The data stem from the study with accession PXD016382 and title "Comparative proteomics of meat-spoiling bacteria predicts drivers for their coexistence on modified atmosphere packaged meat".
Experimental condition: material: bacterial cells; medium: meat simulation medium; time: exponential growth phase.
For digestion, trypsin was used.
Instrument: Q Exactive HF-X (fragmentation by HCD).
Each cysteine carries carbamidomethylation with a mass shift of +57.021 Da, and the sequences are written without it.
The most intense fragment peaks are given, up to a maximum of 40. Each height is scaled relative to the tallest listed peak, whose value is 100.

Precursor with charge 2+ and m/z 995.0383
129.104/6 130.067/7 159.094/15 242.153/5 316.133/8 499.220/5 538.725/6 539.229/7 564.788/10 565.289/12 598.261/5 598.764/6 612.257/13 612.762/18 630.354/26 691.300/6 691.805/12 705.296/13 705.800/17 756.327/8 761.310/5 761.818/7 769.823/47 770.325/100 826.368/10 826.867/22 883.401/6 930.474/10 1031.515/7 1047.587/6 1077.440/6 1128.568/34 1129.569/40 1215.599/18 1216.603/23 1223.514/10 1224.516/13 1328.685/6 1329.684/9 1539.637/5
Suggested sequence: ALGVEIEETPEEIIVYGK [60%] or RALMELESDGLIERTAGK [5%]
Observed mass: 1988.062 Da
Fragment annotation (best match):
b3: 242.153
y9: 1047.587